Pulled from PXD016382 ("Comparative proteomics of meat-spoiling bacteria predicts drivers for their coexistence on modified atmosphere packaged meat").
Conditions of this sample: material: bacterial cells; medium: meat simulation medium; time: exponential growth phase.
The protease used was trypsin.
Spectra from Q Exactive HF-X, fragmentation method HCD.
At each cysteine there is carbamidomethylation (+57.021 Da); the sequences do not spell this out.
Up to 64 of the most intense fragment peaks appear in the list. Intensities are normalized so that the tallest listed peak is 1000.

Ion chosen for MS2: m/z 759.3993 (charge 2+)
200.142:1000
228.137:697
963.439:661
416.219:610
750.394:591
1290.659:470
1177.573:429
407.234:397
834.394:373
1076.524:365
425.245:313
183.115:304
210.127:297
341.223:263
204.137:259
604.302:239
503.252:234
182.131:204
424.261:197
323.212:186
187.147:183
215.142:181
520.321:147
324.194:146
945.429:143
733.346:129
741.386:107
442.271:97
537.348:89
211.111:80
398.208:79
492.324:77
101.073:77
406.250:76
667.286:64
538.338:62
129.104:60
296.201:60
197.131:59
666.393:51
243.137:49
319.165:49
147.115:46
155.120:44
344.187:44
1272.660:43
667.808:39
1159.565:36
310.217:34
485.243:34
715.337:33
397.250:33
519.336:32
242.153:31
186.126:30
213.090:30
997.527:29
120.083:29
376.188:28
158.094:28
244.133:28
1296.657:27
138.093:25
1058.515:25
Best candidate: QVLTIETETSPDGK
Confidence: 0.99
Other possibilities: nothing close
PTMs: none
Molecular formula: C64H108N16O26
Calculated mass: 1516.7621 Da
Error: +14.5 ppm
Bonds covered: 12 of 13
From protein: DnaD domain-containing protein (RAK27_17670, A0AAW9JXY4)
Organism: Carnobacterium maltaromaticum
Measured neutral mass: 1516.784 Da
Order not fixed by the main ion series: Q1-V2
Marked peaks:
mz,ion
101.073,a1
129.104,y1-H2O
147.115,y1
186.126,y2-H2O
187.147,int(LT-CO)
197.131,int(LT-H2O)
200.142,a2
204.137,y2
210.127,b2-H2O
211.111,b2-NH3
213.090,int(PD)
215.142,int(LT)
228.137,b2
243.137,int(IE)
319.165,y3
323.212,b3-H2O
324.194,b3-NH3
341.223,b3
344.187,int(TIE)
398.208,y4-H2O
416.219,y4
424.261,b4-H2O
425.245,b4-NH3
442.271,b4
485.243,y5-H2O
503.252,y5
537.348,b5-H2O
604.302,y6
666.393,b6-H2O
715.337,y7-H2O
733.346,y7
750.394,parent-H2O^2
834.394,y8
945.429,y9-H2O
963.439,y9
997.527,b9-H2O
1058.515,y10-H2O
1076.524,y10
1159.565,y11-H2O
1177.573,y11
1272.660,y12-H2O
1290.659,y12
1296.657,b12-H2O